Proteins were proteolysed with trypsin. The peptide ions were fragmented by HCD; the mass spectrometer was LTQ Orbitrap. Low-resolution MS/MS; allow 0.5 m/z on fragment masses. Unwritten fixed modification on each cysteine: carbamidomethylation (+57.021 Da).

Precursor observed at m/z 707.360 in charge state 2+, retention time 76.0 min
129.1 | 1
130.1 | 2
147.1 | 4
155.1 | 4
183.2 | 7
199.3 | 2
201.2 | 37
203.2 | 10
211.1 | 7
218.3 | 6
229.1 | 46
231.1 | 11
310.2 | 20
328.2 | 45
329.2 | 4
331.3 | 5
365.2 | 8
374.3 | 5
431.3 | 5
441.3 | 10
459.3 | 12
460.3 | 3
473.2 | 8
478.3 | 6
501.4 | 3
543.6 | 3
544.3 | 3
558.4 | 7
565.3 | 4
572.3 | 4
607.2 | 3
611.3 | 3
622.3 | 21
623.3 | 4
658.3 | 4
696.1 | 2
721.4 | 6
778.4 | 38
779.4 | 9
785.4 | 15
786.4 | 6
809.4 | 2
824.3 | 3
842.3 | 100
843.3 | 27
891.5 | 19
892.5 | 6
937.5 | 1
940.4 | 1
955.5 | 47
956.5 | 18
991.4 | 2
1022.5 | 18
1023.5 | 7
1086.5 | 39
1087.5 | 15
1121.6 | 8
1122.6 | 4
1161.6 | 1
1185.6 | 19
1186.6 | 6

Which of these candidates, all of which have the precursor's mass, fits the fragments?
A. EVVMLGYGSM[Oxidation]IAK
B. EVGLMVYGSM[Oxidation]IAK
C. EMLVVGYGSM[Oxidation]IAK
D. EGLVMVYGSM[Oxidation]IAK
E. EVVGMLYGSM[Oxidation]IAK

EVVMLGYGSM[Oxidation]IAK, candidate A.

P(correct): 0.99
Assigned peaks: 129.1 y1-H2O | 147.1 y1 | 201.2 a2 | 211.1 b2-H2O | 218.3 y2 | 229.1 b2 | 310.2 b3-H2O | 328.2 b3 | 331.3 y3 | 431.3 a4 | 441.3 b4-H2O | 459.3 b4 | 478.3 y4 | 544.3 a5 | 565.3 y5 | 572.3 b5 | 611.3 b6-H2O | 622.3 y6 | 623.3 y6 M+1 | 785.4 y7 | 786.4 y7 M+1 | 824.3 y8-H2O | 842.3 y8 | 843.3 y8 M+1 | 937.5 y9-H2O | 955.5 y9 | 956.5 y9 M+1 | 1086.5 y10 | 1087.5 y10 M+1 | 1185.6 y11 | 1186.6 y11 M+1